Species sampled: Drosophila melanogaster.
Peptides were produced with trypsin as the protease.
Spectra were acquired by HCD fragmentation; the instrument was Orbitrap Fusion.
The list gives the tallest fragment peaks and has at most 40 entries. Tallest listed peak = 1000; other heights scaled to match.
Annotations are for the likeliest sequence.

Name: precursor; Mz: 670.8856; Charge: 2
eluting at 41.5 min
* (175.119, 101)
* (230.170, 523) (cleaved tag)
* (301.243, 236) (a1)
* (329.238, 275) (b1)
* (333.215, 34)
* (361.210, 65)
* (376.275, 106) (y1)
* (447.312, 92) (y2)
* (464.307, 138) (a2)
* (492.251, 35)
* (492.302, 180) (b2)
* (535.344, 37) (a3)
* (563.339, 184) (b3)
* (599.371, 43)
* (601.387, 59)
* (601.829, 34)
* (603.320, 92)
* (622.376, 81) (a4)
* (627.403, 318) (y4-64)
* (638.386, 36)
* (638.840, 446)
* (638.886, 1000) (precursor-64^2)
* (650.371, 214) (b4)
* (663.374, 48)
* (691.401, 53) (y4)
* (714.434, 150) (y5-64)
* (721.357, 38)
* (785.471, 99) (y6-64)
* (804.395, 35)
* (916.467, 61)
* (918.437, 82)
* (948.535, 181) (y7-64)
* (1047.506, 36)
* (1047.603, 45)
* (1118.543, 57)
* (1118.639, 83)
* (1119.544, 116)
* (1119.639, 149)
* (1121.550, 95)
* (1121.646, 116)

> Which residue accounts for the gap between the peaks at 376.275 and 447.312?
Observed 71.037, residue mass 71.037, matched to alanine (A).

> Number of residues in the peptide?
Residue count: 8.

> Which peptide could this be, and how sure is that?
(+229.16)-VYASPM(+15.99)AK(+229.16) (confident)

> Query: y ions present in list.
y1, y2 and y4.